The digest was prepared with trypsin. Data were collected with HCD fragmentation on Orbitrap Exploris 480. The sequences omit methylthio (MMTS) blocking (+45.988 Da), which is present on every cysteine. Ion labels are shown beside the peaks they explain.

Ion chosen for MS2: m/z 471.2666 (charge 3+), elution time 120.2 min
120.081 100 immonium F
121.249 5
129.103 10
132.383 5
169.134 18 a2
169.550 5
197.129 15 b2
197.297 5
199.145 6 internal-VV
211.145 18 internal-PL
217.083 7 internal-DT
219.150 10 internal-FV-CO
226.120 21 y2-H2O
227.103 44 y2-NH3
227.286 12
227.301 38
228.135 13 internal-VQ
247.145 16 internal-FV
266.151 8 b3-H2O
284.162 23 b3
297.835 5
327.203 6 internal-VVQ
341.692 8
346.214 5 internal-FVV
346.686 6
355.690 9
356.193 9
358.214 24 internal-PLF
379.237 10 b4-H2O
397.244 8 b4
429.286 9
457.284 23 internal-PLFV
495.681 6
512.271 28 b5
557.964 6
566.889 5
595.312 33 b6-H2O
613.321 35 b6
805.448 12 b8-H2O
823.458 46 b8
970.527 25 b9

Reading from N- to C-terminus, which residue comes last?
Proline, written P.

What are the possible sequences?
PVSLDTPLFVVQP
Assignment confidence: 99%